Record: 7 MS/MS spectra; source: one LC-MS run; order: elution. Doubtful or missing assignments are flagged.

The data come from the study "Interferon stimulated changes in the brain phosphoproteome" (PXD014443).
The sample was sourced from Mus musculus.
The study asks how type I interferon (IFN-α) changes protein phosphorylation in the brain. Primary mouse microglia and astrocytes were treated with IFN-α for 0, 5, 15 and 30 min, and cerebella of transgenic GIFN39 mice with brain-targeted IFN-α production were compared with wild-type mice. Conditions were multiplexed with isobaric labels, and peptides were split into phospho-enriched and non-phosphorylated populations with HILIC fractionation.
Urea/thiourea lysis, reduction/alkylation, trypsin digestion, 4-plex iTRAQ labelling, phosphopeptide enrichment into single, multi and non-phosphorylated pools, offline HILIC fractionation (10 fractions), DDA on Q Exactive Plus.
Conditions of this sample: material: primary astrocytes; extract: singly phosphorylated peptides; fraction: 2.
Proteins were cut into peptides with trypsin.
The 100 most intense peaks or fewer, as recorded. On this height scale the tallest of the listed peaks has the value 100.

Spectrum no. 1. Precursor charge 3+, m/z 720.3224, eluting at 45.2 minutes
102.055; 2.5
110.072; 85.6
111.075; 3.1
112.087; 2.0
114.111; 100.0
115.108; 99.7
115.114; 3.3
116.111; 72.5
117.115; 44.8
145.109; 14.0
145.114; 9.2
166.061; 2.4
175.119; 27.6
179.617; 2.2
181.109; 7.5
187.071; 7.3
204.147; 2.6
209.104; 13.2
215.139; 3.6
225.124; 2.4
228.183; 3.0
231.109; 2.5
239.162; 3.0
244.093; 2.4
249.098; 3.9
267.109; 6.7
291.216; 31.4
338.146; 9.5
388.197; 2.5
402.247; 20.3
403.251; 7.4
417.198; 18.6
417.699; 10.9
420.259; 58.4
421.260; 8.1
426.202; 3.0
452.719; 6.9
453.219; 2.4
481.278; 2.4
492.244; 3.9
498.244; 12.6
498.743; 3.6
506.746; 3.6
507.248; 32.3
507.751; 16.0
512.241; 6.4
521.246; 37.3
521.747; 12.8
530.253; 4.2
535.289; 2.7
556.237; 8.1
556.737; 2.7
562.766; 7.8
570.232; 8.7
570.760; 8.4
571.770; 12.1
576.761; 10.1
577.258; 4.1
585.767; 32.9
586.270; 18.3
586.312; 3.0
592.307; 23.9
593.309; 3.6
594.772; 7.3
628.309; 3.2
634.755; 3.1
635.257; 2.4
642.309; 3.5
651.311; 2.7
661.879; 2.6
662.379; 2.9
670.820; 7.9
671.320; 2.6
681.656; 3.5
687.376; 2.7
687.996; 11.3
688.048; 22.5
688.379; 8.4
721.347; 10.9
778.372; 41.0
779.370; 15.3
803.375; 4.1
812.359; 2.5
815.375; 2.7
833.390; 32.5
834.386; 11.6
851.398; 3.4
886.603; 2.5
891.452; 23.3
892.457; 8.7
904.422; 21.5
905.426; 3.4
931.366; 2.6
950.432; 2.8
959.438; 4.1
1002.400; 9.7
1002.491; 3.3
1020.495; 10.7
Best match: (itraq4)-S(ph)SSRSSDAHELGEGDEK(itraq4) (0.40); (itraq4)-SS(ph)SRSSDAHELGEGDEK(itraq4) (0.20); (itraq4)-SSS(ph)RSSDAHELGEGDEK(itraq4) (0.20); (itraq4)-SSSRS(ph)SDAHELGEGDEK(itraq4) (0.10)
From protein: F-actin-uncapping protein LRRC16A (Carmil1, Q6EDY6)
Matched peaks (first sequence): 291.216 is y1, 420.259 is y2, 535.289 is y3, 592.307 is y4, 778.372 is y6, 891.452 is y7, 1020.495 is y8, 931.366 is b7, 1002.400 is b8, 570.232 is b9(2+), 634.755 is b10(2+), 402.247 is y2-18, 1002.491 is y8-18, 570.760 is y9-17(2+), 388.197 is b3-98, 833.390 is b7-98, 417.198 is b7-98(2+), 904.422 is b8-98, 452.719 is b8-98(2+), 521.246 is b9-98(2+), 585.767 is b10-98(2+), 642.309 is b11-98(2+), 670.820 is b12-98(2+), 181.109 is int. AH-28, 187.071 is int. DA, 209.104 is int. AH, 244.093 is int. GEG, 249.098 is int. HE-18, 267.109 is int. HE, 338.146 is int. AHE, 102.055 is Imm-E, 110.072 is Imm-H, 112.087 is Imm-R-17, 145.109 is intact tag, 114.111 is reporter ion, 115.108 is reporter ion, 115.114 is reporter ion, 116.111 is reporter ion, 117.115 is reporter ion, 111.075 is Imm-H isotope, 403.251 is y2-18 isotope, 417.699 is b7-98(2+) isotope, 421.260 is y2 isotope, 453.219 is b8-98(2+) isotope, 521.747 is b9-98(2+) isotope, 586.270 is b10-98(2+) isotope, 593.309 is y4 isotope, 635.257 is b10(2+) isotope, 671.320 is b12-98(2+) isotope, 779.370 is y6 isotope, 834.386 is b7-98 isotope, 892.457 is y7 isotope, 905.426 is b8-98 isotope

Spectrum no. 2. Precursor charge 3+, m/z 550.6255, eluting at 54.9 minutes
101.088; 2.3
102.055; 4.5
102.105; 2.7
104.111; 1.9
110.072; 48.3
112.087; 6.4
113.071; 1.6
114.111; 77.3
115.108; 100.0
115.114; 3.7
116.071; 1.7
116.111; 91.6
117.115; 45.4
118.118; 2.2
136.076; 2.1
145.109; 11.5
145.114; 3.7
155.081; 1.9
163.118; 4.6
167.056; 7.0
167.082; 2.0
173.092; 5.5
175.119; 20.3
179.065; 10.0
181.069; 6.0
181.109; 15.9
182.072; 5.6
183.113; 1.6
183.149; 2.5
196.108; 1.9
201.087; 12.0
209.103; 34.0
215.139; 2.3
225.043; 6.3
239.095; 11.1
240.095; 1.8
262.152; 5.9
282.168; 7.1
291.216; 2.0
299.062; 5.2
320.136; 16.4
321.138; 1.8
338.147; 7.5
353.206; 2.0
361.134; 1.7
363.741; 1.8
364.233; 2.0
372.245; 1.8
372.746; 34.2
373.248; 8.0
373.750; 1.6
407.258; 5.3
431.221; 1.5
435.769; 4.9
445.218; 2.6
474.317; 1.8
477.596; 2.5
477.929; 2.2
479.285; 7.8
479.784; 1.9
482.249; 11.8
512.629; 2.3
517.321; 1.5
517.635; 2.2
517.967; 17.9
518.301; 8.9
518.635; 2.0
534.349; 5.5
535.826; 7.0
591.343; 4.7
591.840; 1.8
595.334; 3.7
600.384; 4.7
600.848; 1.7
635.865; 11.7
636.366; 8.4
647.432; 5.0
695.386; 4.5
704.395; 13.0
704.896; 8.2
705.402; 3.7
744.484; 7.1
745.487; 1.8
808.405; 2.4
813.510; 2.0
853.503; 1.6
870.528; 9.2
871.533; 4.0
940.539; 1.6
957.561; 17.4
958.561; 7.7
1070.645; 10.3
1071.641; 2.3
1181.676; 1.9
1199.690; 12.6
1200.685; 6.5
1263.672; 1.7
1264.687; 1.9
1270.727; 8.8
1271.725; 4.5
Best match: (itraq4)-HAELSGS(ph)PLK(itraq4)SR (0.99)
Explained intensity: 75% | Backbone bonds with an ion: 9 of 11 | From protein: Metastasis-associated protein MTA3 (Mta3, Q924K8)
Matched peaks: 175.119 is y1, 262.152 is y2, 534.349 is y3, 647.432 is y4, 744.484 is y5, 372.746 is y5(2+), 282.168 is b1, 353.206 is b2, 482.249 is b3, 595.334 is b4, 517.321 is y3-17, 363.741 is y5-18(2+), 364.233 is y5-17(2+), 813.510 is y6-98, 407.258 is y6-98(2+), 870.528 is y7-98, 435.769 is y7-98(2+), 957.561 is y8-98, 479.285 is y8-98(2+), 1070.645 is y9-98, 535.826 is y9-98(2+), 1199.690 is y10-98, 1270.727 is y11-98, 635.865 is y11-98(2+), 808.405 is b7-98, 517.967 is precursor-98(3+), 173.092 is int. AE-28, 201.087 is int. AE, 102.055 is Imm-E, 110.072 is Imm-H, 112.087 is Imm-R-17, 145.109 is intact tag, 114.111 is reporter ion, 115.108 is reporter ion, 115.114 is reporter ion, 116.111 is reporter ion, 117.115 is reporter ion, 118.118 is reporter ion isotope, 373.248 is y5(2+) isotope, 373.750 is y5(2+) 2nd isotope, 479.784 is y8-98(2+) isotope, 518.301 is precursor-98(3+) isotope, 518.635 is precursor-98(3+) 2nd isotope, 636.366 is y11-98(2+) isotope, 745.487 is y5 isotope, 871.533 is y7-98 isotope, 958.561 is y8-98 isotope, 1071.641 is y9-98 isotope, 1200.685 is y10-98 isotope, 1271.725 is y11-98 isotope

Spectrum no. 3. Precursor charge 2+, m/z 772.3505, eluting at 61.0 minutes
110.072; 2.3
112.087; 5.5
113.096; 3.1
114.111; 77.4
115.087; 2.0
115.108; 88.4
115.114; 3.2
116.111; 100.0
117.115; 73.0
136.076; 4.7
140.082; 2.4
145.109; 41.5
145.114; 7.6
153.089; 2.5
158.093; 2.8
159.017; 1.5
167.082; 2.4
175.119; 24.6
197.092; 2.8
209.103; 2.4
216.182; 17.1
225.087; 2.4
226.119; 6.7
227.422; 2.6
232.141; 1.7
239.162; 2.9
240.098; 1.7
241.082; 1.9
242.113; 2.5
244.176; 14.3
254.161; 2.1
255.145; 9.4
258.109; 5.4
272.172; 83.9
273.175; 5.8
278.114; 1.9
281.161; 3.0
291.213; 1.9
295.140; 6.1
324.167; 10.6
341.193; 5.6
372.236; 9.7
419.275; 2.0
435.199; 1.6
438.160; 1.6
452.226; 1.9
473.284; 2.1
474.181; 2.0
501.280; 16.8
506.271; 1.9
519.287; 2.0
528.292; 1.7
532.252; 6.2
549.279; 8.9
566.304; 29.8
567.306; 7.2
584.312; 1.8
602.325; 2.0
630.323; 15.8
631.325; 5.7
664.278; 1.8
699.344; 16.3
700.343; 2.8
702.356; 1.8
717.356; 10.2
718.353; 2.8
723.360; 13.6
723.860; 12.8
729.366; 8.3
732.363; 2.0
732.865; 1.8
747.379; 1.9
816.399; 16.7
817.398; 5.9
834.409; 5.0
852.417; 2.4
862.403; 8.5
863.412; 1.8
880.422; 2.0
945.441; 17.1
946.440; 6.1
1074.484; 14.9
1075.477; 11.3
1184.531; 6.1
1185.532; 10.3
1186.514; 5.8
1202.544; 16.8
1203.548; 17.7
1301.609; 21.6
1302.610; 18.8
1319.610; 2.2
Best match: (itraq4)-VQEESYPQS(ph)PR (0.99)
Explained intensity: 82% | Backbone bonds with an ion: 8 of 10 | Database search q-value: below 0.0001 | From protein: BCLAF1 and THRAP3 family member 3 (Bclaf3, A2AG58)
Matched peaks: 175.119 is y1, 272.172 is y2, 664.278 is y5, 244.176 is b1, 372.236 is b2, 501.280 is b3, 630.323 is b4, 717.356 is b5, 880.422 is b6, 158.093 is y1-17, 254.161 is y2-18, 255.145 is y2-17, 341.193 is y3-98, 566.304 is y5-98, 729.366 is y6-98, 816.399 is y7-98, 945.441 is y8-98, 1074.484 is y9-98, 1202.544 is y10-98, 699.344 is b5-18, 862.403 is b6-18, 216.182 is a1, 473.284 is a3, 602.325 is a4, 852.417 is a6, 723.360 is precursor-98(2+), 226.119 is int. PQ, 240.098 is int. QE-18, 258.109 is int. QE, 474.181 is int. QEES, 112.087 is Imm-R-17, 136.076 is Imm-Y, 145.109 is intact tag, 114.111 is reporter ion, 115.108 is reporter ion, 115.114 is reporter ion, 116.111 is reporter ion, 117.115 is reporter ion, 273.175 is y2 isotope, 567.306 is y5-98 isotope, 631.325 is b4 isotope, 700.343 is b5-18 isotope, 718.353 is b5 isotope, 723.860 is precursor-98(2+) isotope, 817.398 is y7-98 isotope, 863.412 is b6-18 isotope, 946.440 is y8-98 isotope, 1203.548 is y10-98 isotope

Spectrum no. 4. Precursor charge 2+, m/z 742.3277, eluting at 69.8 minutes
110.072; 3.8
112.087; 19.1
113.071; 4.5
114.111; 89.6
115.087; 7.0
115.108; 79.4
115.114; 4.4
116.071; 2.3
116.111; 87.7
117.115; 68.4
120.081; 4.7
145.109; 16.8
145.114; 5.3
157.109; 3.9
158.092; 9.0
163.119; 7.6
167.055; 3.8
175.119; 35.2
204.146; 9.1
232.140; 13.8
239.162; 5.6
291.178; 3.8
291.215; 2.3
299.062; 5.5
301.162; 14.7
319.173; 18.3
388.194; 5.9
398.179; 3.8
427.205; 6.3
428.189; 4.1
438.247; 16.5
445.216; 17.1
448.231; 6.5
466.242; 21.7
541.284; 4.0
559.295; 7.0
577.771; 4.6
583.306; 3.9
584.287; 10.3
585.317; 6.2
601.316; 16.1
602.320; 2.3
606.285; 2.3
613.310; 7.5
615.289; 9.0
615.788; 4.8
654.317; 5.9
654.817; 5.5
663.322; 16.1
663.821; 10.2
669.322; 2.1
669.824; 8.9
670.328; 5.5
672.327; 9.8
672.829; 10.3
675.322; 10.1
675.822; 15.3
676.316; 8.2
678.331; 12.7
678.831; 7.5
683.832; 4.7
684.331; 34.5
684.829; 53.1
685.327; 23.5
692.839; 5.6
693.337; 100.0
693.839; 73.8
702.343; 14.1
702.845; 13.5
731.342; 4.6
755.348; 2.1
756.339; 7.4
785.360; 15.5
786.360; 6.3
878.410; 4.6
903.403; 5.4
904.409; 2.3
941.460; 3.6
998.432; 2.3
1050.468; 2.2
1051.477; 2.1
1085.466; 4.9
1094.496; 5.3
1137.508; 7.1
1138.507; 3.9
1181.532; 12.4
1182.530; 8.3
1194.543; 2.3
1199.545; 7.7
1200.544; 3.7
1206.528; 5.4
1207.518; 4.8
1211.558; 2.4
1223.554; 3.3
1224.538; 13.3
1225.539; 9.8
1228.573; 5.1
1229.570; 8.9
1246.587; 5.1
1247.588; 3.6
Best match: (itraq4)-SSFFGDRGSGS(ph)R (0.55); (itraq4)-SSFFGDRGS(ph)GSR (0.40)
From protein: ATP-dependent RNA helicase DDX3X (Ddx3x, Q62167)
Matched peaks (first sequence): 175.119 is y1, 232.140 is b1, 319.173 is b2, 466.242 is b3, 613.310 is b4, 785.360 is b6, 941.460 is b7, 157.109 is y1-18, 158.092 is y1-17, 388.194 is y4-98, 445.216 is y5-98, 601.316 is y6-98, 577.771 is y11-98(2+), 301.162 is b2-18, 448.231 is b3-18, 1211.558 is b11-98, 606.285 is b11-98(2+), 204.146 is a1, 291.178 is a2, 438.247 is a3, 585.317 is a4, 693.337 is precursor-98(2+), 112.087 is Imm-R-17, 120.081 is Imm-F, 145.109 is intact tag, 114.111 is reporter ion, 115.108 is reporter ion, 115.114 is reporter ion, 116.111 is reporter ion, 117.115 is reporter ion, 602.320 is y6-98 isotope, 693.839 is precursor-98(2+) isotope, 786.360 is b6 isotope

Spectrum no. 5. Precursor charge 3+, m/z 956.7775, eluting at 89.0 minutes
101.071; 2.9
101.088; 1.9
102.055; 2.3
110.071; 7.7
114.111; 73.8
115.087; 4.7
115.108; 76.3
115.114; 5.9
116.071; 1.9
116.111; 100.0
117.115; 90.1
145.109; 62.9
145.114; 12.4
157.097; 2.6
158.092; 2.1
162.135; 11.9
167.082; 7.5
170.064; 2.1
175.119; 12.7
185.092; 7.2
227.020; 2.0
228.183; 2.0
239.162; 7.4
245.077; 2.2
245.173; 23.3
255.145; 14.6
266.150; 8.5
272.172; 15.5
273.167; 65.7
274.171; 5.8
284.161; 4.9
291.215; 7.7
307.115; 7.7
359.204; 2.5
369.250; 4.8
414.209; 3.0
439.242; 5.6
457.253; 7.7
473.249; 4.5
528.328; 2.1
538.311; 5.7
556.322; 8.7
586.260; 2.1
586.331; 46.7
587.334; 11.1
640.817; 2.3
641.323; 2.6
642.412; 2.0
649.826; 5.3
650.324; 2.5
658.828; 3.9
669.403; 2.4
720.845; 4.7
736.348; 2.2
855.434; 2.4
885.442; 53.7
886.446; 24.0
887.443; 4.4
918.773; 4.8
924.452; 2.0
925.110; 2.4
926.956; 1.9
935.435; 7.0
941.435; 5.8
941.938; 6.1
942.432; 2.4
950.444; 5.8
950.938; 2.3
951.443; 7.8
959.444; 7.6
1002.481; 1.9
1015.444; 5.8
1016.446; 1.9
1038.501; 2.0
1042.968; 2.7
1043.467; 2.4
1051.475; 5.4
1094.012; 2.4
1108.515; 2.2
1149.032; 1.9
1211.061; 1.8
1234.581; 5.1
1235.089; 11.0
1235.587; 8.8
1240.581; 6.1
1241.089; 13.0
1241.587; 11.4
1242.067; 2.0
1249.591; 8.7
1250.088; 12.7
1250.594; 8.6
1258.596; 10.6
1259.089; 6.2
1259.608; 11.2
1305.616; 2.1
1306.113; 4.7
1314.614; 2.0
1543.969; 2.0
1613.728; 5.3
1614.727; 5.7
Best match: (itraq4)-QPSVISDASAAEGDRSST(ph)PSDINSPR (0.50); (itraq4)-QPSVISDASAAEGDRS(ph)STPSDINSPR (0.20); (itraq4)-QPSVISDASAAEGDRSS(ph)TPSDINSPR (0.15); (itraq4)-QPSVISDAS(ph)AAEGDRSSTPSDINSPR (0.05)
From protein: Kazrin (Kazn, Q69ZS8)
Matched peaks (first sequence): 175.119 is y1, 272.172 is y2, 359.204 is y3, 473.249 is y4, 586.331 is y5, 885.442 is y8, 273.167 is b1, 457.253 is b3, 556.322 is b4, 669.403 is b5, 158.092 is y1-17, 255.145 is y2-17, 649.826 is y12-98(2+), 950.444 is y19-98(2+), 1051.475 is y21-98(2+), 1249.591 is y25-98(2+), 439.242 is b3-18, 538.311 is b4-18, 245.173 is a1, 528.328 is a4, 157.097 is int. PS-28, 167.082 is int. PS-18, 185.092 is int. PS, 266.150 is int. PSV-18, 284.161 is int. PSV, 101.071 is Imm-Q, 102.055 is Imm-E, 145.109 is intact tag, 114.111 is reporter ion, 115.108 is reporter ion, 115.114 is reporter ion, 116.111 is reporter ion, 117.115 is reporter ion, 274.171 is b1 isotope, 587.334 is y5 isotope, 650.324 is y12-98(2+) isotope, 886.446 is y8 isotope, 887.443 is y8 2nd isotope, 950.938 is y19-98(2+) isotope, 1250.088 is y25-98(2+) isotope, 1250.594 is y25-98(2+) 2nd isotope

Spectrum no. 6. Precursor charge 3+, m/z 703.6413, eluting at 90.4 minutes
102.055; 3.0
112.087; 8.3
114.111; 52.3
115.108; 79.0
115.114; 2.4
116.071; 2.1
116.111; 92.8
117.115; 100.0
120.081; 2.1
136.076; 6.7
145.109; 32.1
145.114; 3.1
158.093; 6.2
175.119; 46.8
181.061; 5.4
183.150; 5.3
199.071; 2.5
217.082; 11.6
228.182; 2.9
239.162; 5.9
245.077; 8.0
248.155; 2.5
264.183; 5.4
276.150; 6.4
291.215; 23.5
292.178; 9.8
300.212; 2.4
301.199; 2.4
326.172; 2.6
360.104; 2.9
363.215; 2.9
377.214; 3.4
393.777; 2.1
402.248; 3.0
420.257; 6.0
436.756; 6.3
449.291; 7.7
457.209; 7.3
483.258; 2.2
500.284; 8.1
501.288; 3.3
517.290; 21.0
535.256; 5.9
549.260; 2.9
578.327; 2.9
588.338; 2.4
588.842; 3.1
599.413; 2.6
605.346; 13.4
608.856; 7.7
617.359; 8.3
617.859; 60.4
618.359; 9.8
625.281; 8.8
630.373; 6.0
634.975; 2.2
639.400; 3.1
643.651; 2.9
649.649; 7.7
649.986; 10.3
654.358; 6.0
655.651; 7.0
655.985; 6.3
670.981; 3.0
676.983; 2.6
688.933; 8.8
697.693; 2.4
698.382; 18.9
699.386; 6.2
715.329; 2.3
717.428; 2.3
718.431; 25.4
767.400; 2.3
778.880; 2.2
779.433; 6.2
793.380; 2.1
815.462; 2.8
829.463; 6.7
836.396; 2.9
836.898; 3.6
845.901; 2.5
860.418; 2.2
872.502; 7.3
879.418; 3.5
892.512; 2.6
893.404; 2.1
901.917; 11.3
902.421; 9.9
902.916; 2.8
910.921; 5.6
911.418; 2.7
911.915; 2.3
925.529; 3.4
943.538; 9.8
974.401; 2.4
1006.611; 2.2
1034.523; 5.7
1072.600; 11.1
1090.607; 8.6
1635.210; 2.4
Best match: (itraq4)-MSC(cam)FSRPSM(ox)S(ph)PTPLDR (0.95)
Explained intensity: 49% | Backbone bonds with an ion: 6 of 15 | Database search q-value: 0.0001 | From protein: Serine/arginine repetitive matrix protein 2 (Srrm2, Q8BTI8)
Matched peaks: 175.119 is y1, 500.284 is y4, 698.382 is y6, 276.150 is b1, 457.209 is b6(2+), 549.260 is b8(2+), 158.093 is y1-17, 483.258 is y4-17, 767.400 is y7-98, 248.155 is a1, 670.981 is precursor-98(3+), 112.087 is Imm-R-17, 120.081 is Imm-F, 145.109 is intact tag, 114.111 is reporter ion, 115.108 is reporter ion, 115.114 is reporter ion, 116.111 is reporter ion, 117.115 is reporter ion, 501.288 is y4 isotope, 699.386 is y6 isotope

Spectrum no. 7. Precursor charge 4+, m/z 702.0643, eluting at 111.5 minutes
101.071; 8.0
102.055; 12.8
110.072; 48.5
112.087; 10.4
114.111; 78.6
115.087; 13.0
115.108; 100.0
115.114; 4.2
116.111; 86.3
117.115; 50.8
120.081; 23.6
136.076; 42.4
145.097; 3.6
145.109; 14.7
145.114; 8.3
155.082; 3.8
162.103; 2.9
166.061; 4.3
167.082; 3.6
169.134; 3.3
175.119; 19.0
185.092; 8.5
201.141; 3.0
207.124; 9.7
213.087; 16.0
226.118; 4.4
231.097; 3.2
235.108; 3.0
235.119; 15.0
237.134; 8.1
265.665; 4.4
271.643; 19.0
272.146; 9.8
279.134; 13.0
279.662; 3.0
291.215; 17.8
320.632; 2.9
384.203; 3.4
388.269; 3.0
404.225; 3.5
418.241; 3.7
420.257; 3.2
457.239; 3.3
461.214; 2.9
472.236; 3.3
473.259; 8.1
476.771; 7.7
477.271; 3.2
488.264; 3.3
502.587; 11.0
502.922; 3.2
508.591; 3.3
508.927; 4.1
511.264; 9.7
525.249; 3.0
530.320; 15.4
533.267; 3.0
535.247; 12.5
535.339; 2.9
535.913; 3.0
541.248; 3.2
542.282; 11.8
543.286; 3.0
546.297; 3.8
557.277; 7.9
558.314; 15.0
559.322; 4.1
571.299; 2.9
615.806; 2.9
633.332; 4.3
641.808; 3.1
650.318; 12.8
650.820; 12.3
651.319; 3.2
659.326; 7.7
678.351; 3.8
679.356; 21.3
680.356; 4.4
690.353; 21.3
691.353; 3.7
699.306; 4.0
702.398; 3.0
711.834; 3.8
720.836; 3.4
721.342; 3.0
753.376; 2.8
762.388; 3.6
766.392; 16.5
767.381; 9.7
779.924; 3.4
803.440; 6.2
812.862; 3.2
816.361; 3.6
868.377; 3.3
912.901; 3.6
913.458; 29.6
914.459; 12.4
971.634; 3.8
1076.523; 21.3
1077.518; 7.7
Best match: (itraq4)-GRDS(ph)PYQSRGS(ph)PHYFSPFRPY (0.75); (itraq4)-GRDS(ph)PYQS(ph)RGSPHYFSPFRPY (0.10); (itraq4)-GRDS(ph)PY(ph)QSRGSPHYFSPFRPY (0.05)
From protein: Serine/arginine-rich splicing factor 9 (Srsf9, Q9D0B0)
Matched peaks (first sequence): 279.134 is y2, 679.356 is y5, 766.392 is y6, 913.458 is y7, 1076.523 is y8, 473.259 is b3, 237.134 is b3(2+), 320.632 is b4(2+), 542.282 is b4-98, 271.643 is b4-98(2+), 615.806 is b10-98(2+), 699.306 is b11-98(2+), 816.361 is b13-98(2+), 488.264 is int. SPFR, 101.071 is Imm-Q, 110.072 is Imm-H, 112.087 is Imm-R-17, 120.081 is Imm-F, 136.076 is Imm-Y, 145.109 is intact tag, 114.111 is reporter ion, 115.108 is reporter ion, 115.114 is reporter ion, 116.111 is reporter ion, 117.115 is reporter ion, 272.146 is b4-98(2+) isotope, 543.286 is b4-98 isotope, 680.356 is y5 isotope, 914.459 is y7 isotope, 1077.518 is y8 isotope